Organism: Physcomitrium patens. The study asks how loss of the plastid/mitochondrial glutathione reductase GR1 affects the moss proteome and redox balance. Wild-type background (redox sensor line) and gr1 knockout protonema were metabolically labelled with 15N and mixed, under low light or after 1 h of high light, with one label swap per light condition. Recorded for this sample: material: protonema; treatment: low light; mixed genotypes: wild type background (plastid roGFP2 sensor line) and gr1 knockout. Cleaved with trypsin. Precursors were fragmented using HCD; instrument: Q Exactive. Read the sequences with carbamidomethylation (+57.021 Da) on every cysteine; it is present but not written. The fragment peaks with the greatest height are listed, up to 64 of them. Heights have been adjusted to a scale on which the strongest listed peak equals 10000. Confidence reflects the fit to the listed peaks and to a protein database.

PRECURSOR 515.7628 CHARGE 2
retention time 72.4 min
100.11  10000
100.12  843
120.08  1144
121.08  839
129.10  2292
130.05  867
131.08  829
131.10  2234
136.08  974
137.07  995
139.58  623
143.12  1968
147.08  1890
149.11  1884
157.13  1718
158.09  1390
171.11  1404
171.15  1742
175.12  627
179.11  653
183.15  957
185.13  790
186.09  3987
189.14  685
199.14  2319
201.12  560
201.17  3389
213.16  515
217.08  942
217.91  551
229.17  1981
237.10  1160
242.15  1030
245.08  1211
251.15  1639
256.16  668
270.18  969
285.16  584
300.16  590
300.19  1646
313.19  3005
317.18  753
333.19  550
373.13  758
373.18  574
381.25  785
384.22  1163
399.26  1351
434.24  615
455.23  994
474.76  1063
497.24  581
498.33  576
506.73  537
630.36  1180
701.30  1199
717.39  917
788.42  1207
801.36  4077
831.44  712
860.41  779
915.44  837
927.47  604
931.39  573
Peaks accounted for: {"175.12": "y1 +R", "434.24": "y4 +AST", "630.36": "y6 +PV", "860.41": "y8 +DD", "171.11": "b2 +GL", "158.09": "y1-NH3", "143.12": "a2"}
First choice: GLDDPVASTR [90%]
Formula: C42H71N13O17; Calculated mass: 1029.5091 Da; Matched intensity: 9%; Cleavages seen: 4 of 9; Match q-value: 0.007; Organism: Physcomitrium patens; Stretches of unproven order: G1-L2, P5-V6, A7-T9